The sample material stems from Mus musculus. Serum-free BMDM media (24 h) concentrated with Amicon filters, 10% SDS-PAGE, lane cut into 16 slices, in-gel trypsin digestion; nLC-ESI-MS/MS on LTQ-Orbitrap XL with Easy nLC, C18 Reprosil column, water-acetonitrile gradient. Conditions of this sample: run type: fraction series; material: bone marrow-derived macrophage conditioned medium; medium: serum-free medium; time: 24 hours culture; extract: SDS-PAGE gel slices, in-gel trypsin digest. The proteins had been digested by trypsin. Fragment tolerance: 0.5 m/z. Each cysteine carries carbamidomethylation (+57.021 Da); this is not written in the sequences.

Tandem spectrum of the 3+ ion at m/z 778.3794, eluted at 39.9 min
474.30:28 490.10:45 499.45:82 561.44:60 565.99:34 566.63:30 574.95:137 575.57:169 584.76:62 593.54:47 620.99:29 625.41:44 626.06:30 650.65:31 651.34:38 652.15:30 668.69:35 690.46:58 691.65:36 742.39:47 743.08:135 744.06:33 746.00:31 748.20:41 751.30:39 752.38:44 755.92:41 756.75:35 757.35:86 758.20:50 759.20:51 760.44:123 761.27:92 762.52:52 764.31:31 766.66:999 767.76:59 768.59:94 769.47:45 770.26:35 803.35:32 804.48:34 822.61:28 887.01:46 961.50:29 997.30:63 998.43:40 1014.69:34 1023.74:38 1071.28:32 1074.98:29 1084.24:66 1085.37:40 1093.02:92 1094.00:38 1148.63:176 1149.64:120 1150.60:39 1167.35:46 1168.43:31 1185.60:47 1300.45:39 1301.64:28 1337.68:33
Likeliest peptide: ILHQEAM(+15.99)SASTPTM(+15.99)IESWLR [near certain]
PTMs: oxidation on M7 and oxidation on M14; Chemical formula: C100H161N27O33S2; Monoisotopic mass: 2332.1192 Da; Share of listed intensity explained: 18%; From protein: 1-phosphatidylinositol 4,5-bisphosphate phosphodiesterase gamma-2 (Plcg2, Q8CIH5); Location: 128-147; Organism: Mus musculus; Precursor neutral mass: 2332.116 Da; Residues the ladder does not order: I1-A9, P12-M14, S17-R20
Peak assignments: 499.45 b_9^2; 561.44 y_4; 574.95 y_9^2; 625.41 y_10^2; 690.46 y_5; 803.35 y_6; 887.01 b_16^2; 1148.63 y_9; 1149.64 y_9+i; 1185.60 b_11